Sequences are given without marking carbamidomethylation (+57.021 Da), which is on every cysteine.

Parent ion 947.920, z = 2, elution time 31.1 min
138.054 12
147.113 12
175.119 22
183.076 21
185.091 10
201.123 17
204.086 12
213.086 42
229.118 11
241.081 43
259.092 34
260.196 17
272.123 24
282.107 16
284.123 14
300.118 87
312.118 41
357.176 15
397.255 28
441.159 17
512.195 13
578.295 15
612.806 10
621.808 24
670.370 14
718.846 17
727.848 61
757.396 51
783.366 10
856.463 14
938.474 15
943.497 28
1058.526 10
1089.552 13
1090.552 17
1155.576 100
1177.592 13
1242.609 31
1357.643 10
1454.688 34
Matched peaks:
- y1, 147.113
- y2, 260.196
- y3, 397.255
- y5, 670.370
- y6, 757.396
- y7, 856.463
- y8, 943.497
- y9, 1058.526
- y10, 1155.576
- y10^2, 578.295
- y11, 1242.609
- y11^2, 621.808
- y12, 1357.643
- y13, 1454.688
- y13^2, 727.848
- b2, 183.076
- b3, 312.118
- b4, 441.159
- y11-H2O^2, 612.806
- y13-H2O^2, 718.846
- y14-H2O^2, 783.366
- a3, 284.123
- SP internal, 185.091
- PD internal, 213.086
- EE-H2O internal, 241.081
- EE internal, 259.092
- PDS-H2O internal, 282.107
- PDS internal, 300.118
- PDSPD internal, 512.195
Assignment: (-17.03)-QAEEPDSPDSVSSWHLK (90%)
Modified residues: cyclisation to pyroglutamate on the N-terminus
Calculated monoisotopic mass: 1893.8381 Da
Explained intensity: 83%
Bonds covered: 14 of 16

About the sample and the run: Sample source (organism): Homo sapiens. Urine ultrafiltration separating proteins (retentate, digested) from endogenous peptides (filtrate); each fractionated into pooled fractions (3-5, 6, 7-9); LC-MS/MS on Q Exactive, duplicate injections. The sample: material: urine; clinical group: healthy; extract: protein fraction (ultrafiltration retentate, digested); fraction: fraction 3-5; method: LC-MS/MS, Q Exactive. Fragmentation mode: HCD.